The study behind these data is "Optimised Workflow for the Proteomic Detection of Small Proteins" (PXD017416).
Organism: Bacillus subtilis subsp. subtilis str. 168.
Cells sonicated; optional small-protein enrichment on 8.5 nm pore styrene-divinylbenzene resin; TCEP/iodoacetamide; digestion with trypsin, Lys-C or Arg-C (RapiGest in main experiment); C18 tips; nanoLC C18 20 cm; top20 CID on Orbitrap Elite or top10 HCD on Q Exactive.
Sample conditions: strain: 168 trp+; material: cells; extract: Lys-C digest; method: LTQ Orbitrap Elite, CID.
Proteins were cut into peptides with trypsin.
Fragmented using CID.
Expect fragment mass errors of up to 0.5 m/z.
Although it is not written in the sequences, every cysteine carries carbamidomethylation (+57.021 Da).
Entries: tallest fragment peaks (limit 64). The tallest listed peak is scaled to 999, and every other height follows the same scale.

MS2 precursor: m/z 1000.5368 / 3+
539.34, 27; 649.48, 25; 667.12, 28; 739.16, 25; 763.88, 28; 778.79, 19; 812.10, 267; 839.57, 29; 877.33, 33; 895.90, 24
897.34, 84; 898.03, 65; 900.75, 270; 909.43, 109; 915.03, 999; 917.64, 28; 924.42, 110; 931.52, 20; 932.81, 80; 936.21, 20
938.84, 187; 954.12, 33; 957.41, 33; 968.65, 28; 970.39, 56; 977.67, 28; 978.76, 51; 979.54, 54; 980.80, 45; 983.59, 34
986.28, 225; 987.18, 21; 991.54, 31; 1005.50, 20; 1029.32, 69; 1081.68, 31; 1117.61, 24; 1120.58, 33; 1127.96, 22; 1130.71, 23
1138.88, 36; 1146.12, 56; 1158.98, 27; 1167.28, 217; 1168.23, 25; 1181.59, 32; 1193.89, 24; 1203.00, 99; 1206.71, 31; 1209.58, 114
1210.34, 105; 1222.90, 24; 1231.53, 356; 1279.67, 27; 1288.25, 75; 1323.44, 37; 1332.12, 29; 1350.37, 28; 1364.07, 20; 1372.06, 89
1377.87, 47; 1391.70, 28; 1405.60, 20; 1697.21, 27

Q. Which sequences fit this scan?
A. SVAPALGAGNGVVLK[+43.0058]PHEETPICGGTLIAK [0.90]

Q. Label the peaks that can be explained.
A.
539.34 → b6
649.48 → b8-18
812.10 → y15(2+)
897.34 → y16(2+)
915.03 → y27(3+)
932.81 → y9 or y28-18(3+)
938.84 → y28(3+)
954.12 → y17(2+)
986.28 → b20(2+)
1081.68 → y20(2+)
1130.71 → y11
1138.88 → y21(2+)
1167.28 → y22(2+)
1203.00 → y23(2+)
1206.71 → b14
1231.53 → y24(2+)
1323.44 → y26(2+)
1372.06 → y27(2+)
1377.87 → b15
1391.70 → b28(2+)

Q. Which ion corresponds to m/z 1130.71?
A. The m/z 1130.71 peak is y11, meaning the last 11 residues (TPICGGTLIAK), charge 1+.

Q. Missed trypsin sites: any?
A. None.

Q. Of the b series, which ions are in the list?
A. b6, b14, b15, b20 and b28.